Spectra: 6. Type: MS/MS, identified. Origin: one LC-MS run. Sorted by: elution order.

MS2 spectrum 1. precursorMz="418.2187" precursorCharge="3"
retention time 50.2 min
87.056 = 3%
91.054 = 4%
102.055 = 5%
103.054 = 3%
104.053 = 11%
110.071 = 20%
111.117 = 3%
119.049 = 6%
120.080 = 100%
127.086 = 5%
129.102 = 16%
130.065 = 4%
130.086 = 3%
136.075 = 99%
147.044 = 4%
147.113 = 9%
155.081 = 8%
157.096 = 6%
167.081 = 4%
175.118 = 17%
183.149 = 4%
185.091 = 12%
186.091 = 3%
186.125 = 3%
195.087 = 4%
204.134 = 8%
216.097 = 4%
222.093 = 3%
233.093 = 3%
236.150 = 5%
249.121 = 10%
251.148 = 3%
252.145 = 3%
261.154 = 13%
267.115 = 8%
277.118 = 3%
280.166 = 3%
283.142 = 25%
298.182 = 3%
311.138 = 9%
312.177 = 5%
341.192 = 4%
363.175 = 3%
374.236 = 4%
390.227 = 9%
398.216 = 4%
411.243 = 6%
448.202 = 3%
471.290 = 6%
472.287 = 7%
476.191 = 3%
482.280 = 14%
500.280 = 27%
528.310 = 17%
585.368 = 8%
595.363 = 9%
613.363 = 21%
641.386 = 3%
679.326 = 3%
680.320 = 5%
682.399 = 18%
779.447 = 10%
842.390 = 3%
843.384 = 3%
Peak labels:
175.118 y(1)+
312.177 y(2)+
411.243 y(3)+
482.280 y(4)+
595.363 y(5)+
298.182 y(5)++
682.399 y(6)+
779.447 y(7)+
390.227 y(7)++
311.138 b(2)+
283.142 a(2)+
157.096 int PS-CO
167.081 int PS-H2O
185.091 int PS
110.071 imm(H)
120.080 imm(F)
136.075 imm(Y)
Assignment: YFYPSLAVHR - very high, 99%
Apparently also in the isolation window: RLTELIGPLGGK [z=3] - y(1)+ 147.113, y(2)+ 204.134, y(3)+ 261.154, y(4)+ 374.236, y(5)+ 471.290, b(4)+ 500.280, y(6)+ 528.310, b(5)+ 613.363

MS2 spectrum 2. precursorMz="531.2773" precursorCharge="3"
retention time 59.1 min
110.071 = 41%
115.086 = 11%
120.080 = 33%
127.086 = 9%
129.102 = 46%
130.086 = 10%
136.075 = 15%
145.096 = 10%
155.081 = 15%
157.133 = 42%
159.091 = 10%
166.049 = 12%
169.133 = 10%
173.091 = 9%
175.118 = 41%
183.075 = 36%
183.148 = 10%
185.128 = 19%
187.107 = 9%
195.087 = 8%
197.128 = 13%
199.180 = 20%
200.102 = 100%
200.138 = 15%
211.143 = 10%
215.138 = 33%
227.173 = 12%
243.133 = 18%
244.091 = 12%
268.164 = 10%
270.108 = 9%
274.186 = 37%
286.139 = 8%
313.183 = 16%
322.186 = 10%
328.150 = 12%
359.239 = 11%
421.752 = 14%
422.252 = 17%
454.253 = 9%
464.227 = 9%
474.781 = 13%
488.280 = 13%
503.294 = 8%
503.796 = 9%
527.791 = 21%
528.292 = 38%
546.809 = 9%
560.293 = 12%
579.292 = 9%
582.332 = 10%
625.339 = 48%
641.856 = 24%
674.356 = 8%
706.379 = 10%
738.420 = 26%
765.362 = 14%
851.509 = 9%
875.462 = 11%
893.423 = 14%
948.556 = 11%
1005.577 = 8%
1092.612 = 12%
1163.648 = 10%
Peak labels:
175.118 y(1)+
322.186 y(2)+
765.362 y(6)+
893.423 y(7)+
173.091 b(2)+
155.081 b(2)-H2O+
270.108 b(3)-H2O+
145.096 a(2)+
120.080 imm(F)
159.091 imm(W)
Assignment: ATDVALKQWGAEFR - high, 90%

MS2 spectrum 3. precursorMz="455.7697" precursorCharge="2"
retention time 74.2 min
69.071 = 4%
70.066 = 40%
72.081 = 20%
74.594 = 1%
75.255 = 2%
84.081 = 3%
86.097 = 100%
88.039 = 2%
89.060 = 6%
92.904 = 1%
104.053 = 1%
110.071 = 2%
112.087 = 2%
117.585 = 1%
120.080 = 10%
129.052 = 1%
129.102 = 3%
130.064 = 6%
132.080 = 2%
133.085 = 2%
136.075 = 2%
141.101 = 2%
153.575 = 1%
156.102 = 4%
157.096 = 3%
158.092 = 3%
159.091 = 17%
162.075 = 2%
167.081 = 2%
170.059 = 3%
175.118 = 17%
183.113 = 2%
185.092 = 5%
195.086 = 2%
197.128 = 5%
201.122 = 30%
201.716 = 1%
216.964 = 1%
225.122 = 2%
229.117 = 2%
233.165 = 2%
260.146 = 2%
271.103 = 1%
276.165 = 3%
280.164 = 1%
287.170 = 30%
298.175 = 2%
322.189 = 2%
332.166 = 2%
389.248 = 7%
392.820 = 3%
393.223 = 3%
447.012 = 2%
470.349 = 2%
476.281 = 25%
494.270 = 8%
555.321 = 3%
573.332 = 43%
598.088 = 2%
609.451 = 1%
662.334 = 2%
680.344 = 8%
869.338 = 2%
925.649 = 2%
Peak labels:
175.118 y(1)+
276.165 y(2)+
389.248 y(3)+
476.281 y(4)+
573.332 y(5)+
287.170 y(5)++
225.122 b(2)+
158.092 y(1)-NH3+
555.321 y(5)-H2O+
197.128 a(2)+
157.096 int PS-CO
167.081 int PS-H2O
183.113 int SL-H2O
185.092 int PS
201.122 int SL
280.164 int IPS-H2O
298.175 int IPS
70.066 imm(P)
86.097 imm(L/I)
112.087 imm(R-NH3)
Assignment: (pyro)-QLIPSLTR - very high, 99%

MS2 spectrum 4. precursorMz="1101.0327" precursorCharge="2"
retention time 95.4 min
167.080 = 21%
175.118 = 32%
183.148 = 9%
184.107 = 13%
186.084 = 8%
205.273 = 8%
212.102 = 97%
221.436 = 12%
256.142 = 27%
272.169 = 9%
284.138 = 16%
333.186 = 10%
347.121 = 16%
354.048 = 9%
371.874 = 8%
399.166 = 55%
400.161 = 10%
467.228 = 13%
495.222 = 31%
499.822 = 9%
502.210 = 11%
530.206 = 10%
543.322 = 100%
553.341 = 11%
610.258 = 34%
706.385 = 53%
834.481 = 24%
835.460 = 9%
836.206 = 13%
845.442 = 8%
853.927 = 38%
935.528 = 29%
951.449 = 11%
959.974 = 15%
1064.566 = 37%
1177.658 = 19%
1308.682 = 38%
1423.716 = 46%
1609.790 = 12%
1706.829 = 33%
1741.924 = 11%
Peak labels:
175.118 y(1)+
333.186 y(3)+
543.322 y(5)+
706.385 y(6)+
834.481 y(7)+
935.528 y(8)+
1064.566 y(9)+
1177.658 y(10)+
1308.682 y(11)+
1423.716 y(12)+
1609.790 y(13)+
1706.829 y(14)+
853.927 y(14)++
495.222 b(5)+
184.107 int PN-CO
212.102 int PN
256.142 int PW-CO
284.138 int PW
399.166 int PWD
530.206 int PWDM
610.258 int PNPWD
Assignment: (pyro)-QTAPNPWDMIETKYPIGTR - very high, 99%

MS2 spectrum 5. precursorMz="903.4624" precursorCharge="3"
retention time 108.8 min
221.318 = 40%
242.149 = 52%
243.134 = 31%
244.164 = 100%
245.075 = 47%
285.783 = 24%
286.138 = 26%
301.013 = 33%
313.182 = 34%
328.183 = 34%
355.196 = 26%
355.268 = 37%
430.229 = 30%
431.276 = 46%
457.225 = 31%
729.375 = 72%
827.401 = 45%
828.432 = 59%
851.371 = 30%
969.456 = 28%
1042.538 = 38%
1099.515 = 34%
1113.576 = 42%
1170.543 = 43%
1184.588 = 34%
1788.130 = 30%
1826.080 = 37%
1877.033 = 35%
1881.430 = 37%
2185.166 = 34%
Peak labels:
244.164 y(2)+
430.229 y(4)+
729.375 y(7)+
828.432 y(8)+
1042.538 y(10)+
1113.576 y(11)+
1184.588 y(12)+
328.183 b(3)+
457.225 b(4)+
1099.515 b(10)+
1170.543 b(11)+
355.196 y(3)-H2O+
242.149 int IQ
243.134 int EL
245.075 int DE
286.138 int LGD
Assignment: LVDELGDLEDAIQLAADVVGIEGEPK - high, 90%

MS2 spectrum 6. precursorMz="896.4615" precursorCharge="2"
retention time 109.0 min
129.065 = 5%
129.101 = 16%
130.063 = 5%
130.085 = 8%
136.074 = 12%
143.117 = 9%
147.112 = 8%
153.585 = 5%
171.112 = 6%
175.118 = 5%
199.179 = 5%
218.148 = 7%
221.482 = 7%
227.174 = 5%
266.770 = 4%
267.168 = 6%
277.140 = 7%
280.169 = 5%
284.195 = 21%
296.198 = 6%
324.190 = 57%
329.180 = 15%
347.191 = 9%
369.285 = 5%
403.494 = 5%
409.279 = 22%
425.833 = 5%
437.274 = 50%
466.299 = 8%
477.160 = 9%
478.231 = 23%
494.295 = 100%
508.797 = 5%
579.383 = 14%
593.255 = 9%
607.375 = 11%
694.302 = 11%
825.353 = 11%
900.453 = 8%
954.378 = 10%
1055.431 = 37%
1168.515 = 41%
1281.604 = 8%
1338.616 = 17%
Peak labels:
147.112 y(1)+
218.148 y(2)+
347.191 y(3)+
478.231 y(4)+
593.255 y(5)+
694.302 y(6)+
954.378 y(8)+
1055.431 y(9)+
1168.515 y(10)+
1281.604 y(11)+
1338.616 y(12)+
129.101 y(1)-H2O+
130.085 y(1)-NH3+
329.180 y(3)-H2O+
324.190 b(3)-NH3+
437.274 b(4)-NH3+
494.295 b(5)-NH3+
607.375 b(6)-NH3+
143.117 int LG-CO
171.112 int LG
199.179 int LL-CO
227.174 int LL
284.195 int LLG
477.160 int EMTD
Assignment: QVLLGILTEMTDMEAK - very high, 99%

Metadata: The material is from Nitrospira moscoviensis. Conditions of this sample: run type: fraction series; strain: M-1; genome: NZ_CP011801.1; material: cells; medium: NOB mineral salts medium with nitrite; setting: membrane bioreactor, steady state; extract: soluble protein fraction, high pH reversed-phase fractionated; fraction: high pH fraction 6. The protease used was trypsin. Instrument used: Q Exactive.